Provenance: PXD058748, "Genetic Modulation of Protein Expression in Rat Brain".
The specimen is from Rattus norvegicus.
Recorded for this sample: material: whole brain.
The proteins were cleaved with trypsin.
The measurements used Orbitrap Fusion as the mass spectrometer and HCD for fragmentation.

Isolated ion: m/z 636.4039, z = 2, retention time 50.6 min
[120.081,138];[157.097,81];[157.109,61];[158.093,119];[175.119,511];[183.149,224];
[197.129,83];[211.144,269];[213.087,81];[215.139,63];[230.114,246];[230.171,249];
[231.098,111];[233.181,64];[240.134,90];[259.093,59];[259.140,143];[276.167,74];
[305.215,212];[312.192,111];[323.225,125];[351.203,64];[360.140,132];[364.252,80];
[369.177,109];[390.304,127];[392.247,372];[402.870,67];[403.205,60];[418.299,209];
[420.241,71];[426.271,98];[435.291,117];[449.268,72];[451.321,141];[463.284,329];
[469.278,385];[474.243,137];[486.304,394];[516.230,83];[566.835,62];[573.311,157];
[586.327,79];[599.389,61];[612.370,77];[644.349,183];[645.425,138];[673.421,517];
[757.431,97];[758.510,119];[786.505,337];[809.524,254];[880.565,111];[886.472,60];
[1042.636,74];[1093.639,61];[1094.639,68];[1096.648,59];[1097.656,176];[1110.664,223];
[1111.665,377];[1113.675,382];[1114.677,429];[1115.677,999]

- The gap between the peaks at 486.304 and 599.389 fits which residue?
  That is a gap of 113.085, so it matches leucine or isoleucine (L/I) (residue mass 113.084).

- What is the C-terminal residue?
  That is arginine (R).

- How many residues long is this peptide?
  Length: 9 residues.

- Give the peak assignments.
  175.12 → y1
276.17 → y2
486.30 → y4
599.39 → y5
809.52 → y7
880.57 → y8
392.25 → b1
463.28 → b2
673.42 → b4
786.51 → b5
157.11 → y1-H2O
158.09 → y1-NH3
259.14 → y2-NH3
469.28 → y4-NH3
364.25 → a1
435.29 → a2
645.43 → a4
758.51 → a5
312.19 → int PLT
305.22 → cleaved tag

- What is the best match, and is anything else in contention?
  (tmtpro)-SAPLLPLTR
ID confidence: confident
Other candidates: n/a

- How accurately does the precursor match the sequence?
  m/z calculated: 636.4040. Resulting error: -0.1 ppm.

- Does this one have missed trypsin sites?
  The peptide contains none.

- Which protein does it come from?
  Apoptotic chromatin condensation inducer in the nucleus (Acin1, E9PST5), residues 526 to 534.

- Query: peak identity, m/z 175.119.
  m/z 175.119 is y1: the last residue (R), charge 1+.